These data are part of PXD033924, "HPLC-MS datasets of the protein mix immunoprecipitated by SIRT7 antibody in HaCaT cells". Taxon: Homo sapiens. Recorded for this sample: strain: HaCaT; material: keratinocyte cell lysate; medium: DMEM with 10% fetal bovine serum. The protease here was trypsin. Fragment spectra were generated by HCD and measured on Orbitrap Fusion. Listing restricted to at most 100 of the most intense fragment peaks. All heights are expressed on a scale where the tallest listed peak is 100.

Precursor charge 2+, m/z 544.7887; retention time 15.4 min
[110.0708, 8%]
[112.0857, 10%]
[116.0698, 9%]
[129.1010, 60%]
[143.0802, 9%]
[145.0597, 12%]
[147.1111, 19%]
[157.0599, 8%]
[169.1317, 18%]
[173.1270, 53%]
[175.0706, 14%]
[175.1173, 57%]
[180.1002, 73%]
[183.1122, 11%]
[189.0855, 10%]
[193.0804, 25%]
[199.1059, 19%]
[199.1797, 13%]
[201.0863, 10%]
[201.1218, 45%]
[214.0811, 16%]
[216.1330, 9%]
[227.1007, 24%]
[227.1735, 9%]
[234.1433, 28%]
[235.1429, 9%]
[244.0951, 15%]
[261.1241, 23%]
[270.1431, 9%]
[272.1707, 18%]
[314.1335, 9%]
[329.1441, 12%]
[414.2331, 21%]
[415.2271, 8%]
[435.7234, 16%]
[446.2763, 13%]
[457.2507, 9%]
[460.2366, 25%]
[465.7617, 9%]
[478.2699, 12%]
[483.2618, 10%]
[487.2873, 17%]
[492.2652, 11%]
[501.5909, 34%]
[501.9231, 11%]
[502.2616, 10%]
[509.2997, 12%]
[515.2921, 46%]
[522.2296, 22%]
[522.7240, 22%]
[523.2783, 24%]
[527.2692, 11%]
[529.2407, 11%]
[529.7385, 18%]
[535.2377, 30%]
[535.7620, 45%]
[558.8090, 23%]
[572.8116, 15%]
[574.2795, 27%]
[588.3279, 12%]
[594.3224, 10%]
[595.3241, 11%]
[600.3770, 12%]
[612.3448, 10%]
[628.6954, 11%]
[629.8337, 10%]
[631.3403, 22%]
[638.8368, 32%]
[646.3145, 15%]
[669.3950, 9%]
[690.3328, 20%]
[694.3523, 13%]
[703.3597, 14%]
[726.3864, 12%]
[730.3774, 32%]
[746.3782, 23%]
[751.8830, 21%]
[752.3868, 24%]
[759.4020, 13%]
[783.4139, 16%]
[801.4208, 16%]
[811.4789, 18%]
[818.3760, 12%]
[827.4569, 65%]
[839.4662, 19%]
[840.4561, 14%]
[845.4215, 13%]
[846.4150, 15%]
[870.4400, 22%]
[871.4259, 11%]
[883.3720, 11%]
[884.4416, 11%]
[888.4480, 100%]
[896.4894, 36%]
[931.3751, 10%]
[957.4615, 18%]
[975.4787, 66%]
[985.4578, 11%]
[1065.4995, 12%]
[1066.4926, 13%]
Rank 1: LSSARPGGLGSS [99%]
Modified residues: none
Precursor mass error: +0.6 ppm
Backbone bonds with an ion: 10 of 11
Protein's organism: Homo sapiens
Peptide ends: one end was not made by the enzyme
What each peak is:
112.0857,immonium R-NH3
173.1270,a(2)
175.0706,y(2)-H2O
183.1122,b(2)-H2O
193.0804,y(2)
201.1218,b(2)
270.1431,b(3)-H2O
435.7234,y(10)-H2O(2+)
483.2618,b(11)-H2O(2+)
492.2652,b(11)(2+)
515.2921,b(5)
574.2795,y(7)
595.3241,b(6)-NH3
612.3448,b(6)
726.3864,b(8)
730.3774,y(8)
783.4139,y(9)-H2O
801.4208,y(9)
811.4789,a(9)
839.4662,b(9)
870.4400,y(10)-H2O
871.4259,y(10)-NH3
888.4480,y(10)
896.4894,b(10)
957.4615,y(11)-H2O
975.4787,y(11)